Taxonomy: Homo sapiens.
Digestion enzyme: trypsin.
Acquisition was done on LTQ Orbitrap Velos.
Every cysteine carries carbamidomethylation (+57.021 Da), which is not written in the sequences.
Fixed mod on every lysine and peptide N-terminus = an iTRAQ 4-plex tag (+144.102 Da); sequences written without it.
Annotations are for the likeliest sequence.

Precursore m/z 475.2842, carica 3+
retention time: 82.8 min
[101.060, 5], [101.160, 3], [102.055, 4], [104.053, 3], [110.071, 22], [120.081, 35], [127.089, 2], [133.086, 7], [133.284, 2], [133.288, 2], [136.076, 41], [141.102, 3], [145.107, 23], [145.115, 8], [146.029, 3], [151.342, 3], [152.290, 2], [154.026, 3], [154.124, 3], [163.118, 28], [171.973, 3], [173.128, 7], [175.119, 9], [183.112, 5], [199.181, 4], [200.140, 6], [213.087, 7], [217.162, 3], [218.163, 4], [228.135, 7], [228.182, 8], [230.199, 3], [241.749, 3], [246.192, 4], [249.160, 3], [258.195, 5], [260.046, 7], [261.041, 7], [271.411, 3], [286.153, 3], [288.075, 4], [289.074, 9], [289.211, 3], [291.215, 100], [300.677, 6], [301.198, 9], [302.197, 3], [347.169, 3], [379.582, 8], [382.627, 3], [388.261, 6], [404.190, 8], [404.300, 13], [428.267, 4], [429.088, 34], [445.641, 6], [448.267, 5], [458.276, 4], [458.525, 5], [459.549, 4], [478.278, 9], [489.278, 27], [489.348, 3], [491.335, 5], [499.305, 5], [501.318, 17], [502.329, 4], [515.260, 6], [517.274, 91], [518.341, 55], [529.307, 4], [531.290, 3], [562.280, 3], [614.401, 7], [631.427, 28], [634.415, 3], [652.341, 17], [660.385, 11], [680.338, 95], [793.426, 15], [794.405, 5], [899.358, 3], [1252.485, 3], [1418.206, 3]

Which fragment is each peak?
291.215: y1 +K, 404.300: y2 +L, 518.341: y3 +N, 631.427: y4 +I, 347.169: b2 +SD, 404.190: b3 +G, 517.274: b4 +I, 680.338: b5 +Y, 793.426: b6 +I, 501.318: y3-NH3, 614.401: y4-NH3, 489.278: a4, 652.341: a5, 200.140: int(IN-CO), 228.135: int(IN), 136.076: immonium Y, 145.107: intact tag, 502.329: y3-NH3 iso1

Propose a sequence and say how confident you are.
- SDGIYIINLK (prob. 99%)

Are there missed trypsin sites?
It has none.

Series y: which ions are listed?
y1, y2, y3 and y4.

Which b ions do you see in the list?
b2, b3, b4, b5 and b6.

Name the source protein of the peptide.
Small ribosomal subunit protein uS2B (RPSA2, A0A8I5KQE6), residues 43 to 52; number of other genes with the same peptide: 1.